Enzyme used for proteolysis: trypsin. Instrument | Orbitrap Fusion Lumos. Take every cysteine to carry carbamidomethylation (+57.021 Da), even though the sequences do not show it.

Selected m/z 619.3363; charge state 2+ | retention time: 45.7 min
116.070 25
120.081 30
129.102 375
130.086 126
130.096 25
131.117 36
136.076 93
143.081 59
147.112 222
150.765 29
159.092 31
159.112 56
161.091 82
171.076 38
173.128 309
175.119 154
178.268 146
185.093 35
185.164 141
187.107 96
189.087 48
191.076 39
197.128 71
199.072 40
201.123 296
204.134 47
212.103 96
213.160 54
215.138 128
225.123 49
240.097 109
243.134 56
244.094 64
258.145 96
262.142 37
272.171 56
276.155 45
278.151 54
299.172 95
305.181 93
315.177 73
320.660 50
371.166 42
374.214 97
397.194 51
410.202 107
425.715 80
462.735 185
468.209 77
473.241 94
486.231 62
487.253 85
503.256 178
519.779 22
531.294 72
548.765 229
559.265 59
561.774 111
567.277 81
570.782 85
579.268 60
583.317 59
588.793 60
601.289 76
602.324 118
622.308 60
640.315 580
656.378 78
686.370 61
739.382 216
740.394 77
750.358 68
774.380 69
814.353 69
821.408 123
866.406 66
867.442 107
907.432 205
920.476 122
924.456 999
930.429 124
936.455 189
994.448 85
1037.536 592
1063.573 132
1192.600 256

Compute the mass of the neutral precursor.
1236.658 Da, obtained as 2 × (m/z − 1.00728).

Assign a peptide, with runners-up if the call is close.
  SLIGQVHEAQR | 0.99

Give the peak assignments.
- y8, 924.456
- y5, 640.315
- a2, 173.128
- b2, 201.123
- y6, 739.382
- y8-17, 907.432
- y8(2+), 462.735
- y4, 503.256
- y1, 175.119
- y7, 867.442
- y3, 374.214
- int(IGQ), 299.172
- y7-17(2+), 425.715
- y4-17, 486.231
- y5-18, 622.308
- y5(2+), 320.660

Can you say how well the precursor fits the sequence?
Expected m/z 619.3360; deviation +0.5 ppm.

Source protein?
Hemocyanin C-terminal domain-containing protein (g.447, A0A1B6GMZ9, Cuerna arida), residues 30 to 40.